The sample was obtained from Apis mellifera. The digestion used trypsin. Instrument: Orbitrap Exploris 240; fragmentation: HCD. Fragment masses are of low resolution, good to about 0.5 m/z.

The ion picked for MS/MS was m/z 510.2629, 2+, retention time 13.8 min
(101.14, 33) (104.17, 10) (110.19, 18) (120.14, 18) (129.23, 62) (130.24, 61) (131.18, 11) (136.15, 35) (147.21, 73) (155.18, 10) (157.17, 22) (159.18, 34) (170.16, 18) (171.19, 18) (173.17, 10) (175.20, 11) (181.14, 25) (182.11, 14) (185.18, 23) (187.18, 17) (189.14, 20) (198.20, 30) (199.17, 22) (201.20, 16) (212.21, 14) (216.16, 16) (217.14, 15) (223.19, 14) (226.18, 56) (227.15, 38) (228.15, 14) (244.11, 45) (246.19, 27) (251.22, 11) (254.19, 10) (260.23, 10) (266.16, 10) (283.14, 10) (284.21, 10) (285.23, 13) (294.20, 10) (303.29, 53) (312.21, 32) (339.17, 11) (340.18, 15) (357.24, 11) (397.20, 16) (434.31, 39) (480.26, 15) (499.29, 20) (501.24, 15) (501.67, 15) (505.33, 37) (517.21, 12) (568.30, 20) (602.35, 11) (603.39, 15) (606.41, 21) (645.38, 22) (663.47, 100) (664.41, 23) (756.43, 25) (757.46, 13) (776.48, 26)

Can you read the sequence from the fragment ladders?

The precursor, m/z 510.2629 with charge state 2+, has neutral mass 1018.511 Da.

Reading the y ions from the C-terminus, with water plus a proton (19.018) as the start:
y1 147.21: +128.19 = K/Q
y2 246.19: +98.98 = V
y3 303.29: +57.10 = G
y4 434.31: +131.02 = M
y5 505.33: +71.02 = A
y6 606.41: +101.08 = T
y7 663.47: +57.06 = G
y8 776.48: +113.01 = L/I
Going from the last y ion to the whole peptide (MH+): 243.04 = tentatively D + K/Q, or E + N, or G + W, or R + S, order unknown

b ions: N-terminus first, starting mass one proton (1.007):
b2 244.11: +243.10 = tentatively D + K/Q, or E + N, or G + W, or R + S, order unknown
b3 357.24: +113.13 = L/I

Together the steps give <gap 243.10>LGTAMGV(K/Q), with each open stretch written as its mass. I and L are not distinguished.

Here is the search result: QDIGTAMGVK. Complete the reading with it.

243.10 = QD (calculated 243.086)
Calculated mass 1018.512 Da; observed 1018.511 Da.

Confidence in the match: 0.99
Peak labels: {"663.47": "y7", "147.21": "y1", "129.23": "y1-H2O", "226.18": "b2-H2O", "303.29": "y3", "244.11": "b2", "434.31": "y4", "505.33": "y5", "101.14": "a1", "246.19": "y2", "776.48": "y8", "756.43": "b8-H2O", "664.41": "y7 13C", "645.38": "y7-H2O", "606.41": "y6", "568.30": "b6-H2O", "397.20": "b4-NH3", "216.16": "a2", "501.24": "prec-H2O++", "340.18": "b3-NH3", "757.46": "b8-H2O 13C", "285.23": "y3-H2O", "339.17": "b3-H2O", "357.24": "b3", "104.17": "Imm-M"}